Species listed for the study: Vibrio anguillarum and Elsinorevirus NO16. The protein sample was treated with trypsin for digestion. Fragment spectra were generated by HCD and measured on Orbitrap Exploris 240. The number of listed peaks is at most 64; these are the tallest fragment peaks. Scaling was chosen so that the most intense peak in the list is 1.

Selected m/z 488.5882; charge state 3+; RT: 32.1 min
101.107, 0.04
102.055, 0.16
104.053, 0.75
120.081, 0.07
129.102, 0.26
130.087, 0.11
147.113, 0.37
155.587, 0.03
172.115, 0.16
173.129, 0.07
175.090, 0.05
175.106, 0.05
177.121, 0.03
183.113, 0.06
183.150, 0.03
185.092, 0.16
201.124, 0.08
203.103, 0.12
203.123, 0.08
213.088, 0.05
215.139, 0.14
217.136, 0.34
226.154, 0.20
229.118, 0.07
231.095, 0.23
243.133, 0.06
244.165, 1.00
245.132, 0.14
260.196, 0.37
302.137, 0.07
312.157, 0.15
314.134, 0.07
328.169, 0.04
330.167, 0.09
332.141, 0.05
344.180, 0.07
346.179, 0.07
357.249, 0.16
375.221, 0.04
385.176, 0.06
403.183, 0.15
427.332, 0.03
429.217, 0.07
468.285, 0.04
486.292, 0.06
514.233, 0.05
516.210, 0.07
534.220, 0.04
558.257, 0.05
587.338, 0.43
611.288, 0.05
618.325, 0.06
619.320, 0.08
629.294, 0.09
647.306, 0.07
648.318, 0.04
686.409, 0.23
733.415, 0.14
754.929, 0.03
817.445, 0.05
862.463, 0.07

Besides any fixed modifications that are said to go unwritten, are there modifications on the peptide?
No, none to report.

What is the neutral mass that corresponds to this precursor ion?
1462.743 Da. Working: subtract the proton mass 1.00728 from the m/z, then multiply by 3.

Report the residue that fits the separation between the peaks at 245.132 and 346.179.
Taking the difference yields 101.047, in agreement with threonine (T), residue mass 101.048.

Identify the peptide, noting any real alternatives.
MITTEAMVTELPK [99%]

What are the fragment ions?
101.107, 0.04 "K immonium"
102.055, 0.16 "E immonium"
104.053, 0.75 "M immonium"
120.081, 0.07 "none"
129.102, 0.26 "y(1)-H2O"
130.087, 0.11 "y(1)-NH3"
147.113, 0.37 "y(1)"
155.587, 0.03 "none"
172.115, 0.16 "none"
173.129, 0.07 "internal-VT-CO"
175.090, 0.05 "none"
175.106, 0.05 "internal-TT-CO"
177.121, 0.03 "none"
183.113, 0.06 "internal-VT-H2O"
183.150, 0.03 "none"
185.092, 0.16 "internal-TT-H2O"
201.124, 0.08 "internal-VT"
203.103, 0.12 "internal-TT"
203.123, 0.08 "none"
213.088, 0.05 "internal-TE-H2O"
215.139, 0.14 "internal-IT"
217.136, 0.34 "a(2)"
226.154, 0.20 "y(2)-H2O"
229.118, 0.07 "none"
231.095, 0.23 "internal-TE"
243.133, 0.06 "internal-EL"
244.165, 1.00 "y(2)"
245.132, 0.14 "b(2)"
260.196, 0.37 "none"
302.137, 0.07 "internal-TEA"
312.157, 0.15 "internal-VTE-H2O"
314.134, 0.07 "none"
328.169, 0.04 "b(3)-H2O"
330.167, 0.09 "internal-VTE"
332.141, 0.05 "none"
344.180, 0.07 "internal-TEL"
346.179, 0.07 "b(3)"
357.249, 0.16 "y(3)"
375.221, 0.04 "none"
385.176, 0.06 "none"
403.183, 0.15 "internal-TTEA"
427.332, 0.03 "none"
429.217, 0.07 "b(4)-H2O"
468.285, 0.04 "y(4)-H2O"
486.292, 0.06 "y(4)"
514.233, 0.05 "none"
516.210, 0.07 "none"
534.220, 0.04 "none"
558.257, 0.05 "b(5)-H2O"
587.338, 0.43 "y(5)"
611.288, 0.05 "none"
618.325, 0.06 "none"
619.320, 0.08 "none"
629.294, 0.09 "b(6)-H2O"
647.306, 0.07 "b(6)"
648.318, 0.04 "none"
686.409, 0.23 "y(6)"
733.415, 0.14 "none"
754.929, 0.03 "none"
817.445, 0.05 "y(7)"
862.463, 0.07 "none"

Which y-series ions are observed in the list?
y1, y2, y3, y4, y5, y6 and y7.